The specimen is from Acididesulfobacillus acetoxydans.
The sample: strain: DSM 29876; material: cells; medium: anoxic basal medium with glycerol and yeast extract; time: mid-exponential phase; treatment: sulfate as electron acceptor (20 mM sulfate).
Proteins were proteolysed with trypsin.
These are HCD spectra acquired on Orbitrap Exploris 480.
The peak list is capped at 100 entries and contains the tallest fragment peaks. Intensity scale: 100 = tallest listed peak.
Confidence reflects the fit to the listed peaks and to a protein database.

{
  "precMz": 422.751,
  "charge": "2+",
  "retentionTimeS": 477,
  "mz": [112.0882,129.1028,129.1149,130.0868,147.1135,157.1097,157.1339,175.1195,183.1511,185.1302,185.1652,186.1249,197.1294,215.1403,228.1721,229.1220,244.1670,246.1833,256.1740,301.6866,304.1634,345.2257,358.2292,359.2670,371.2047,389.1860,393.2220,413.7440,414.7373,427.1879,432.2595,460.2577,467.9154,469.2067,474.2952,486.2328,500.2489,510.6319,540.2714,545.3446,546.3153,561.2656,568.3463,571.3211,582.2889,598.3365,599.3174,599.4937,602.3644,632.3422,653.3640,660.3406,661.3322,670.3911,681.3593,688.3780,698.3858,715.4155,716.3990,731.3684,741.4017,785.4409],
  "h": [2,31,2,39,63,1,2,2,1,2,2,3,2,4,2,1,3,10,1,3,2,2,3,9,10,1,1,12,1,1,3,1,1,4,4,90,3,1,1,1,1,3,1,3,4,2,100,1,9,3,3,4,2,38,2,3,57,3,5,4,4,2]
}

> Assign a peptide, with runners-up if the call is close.
RVDDLVK
Confidence: 0.99

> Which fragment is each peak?
mz,ion
112.0882,imm R-NH3
129.1028,y1-H2O
129.1149,a1
130.0868,y1-NH3
147.1135,y1
228.1721,y2-H2O
246.1833,y2
359.2670,y3
371.2047,b3
413.7440,precursor-H2O++
469.2067,b4-NH3
474.2952,y4
486.2328,b4
571.3211,a5
582.2889,b5-NH3
599.3174,b5
670.3911,a6
681.3593,b6-NH3
698.3858,b6

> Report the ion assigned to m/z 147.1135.
At m/z 147.1135: y1, corresponding to the last residue (K), charge 1+.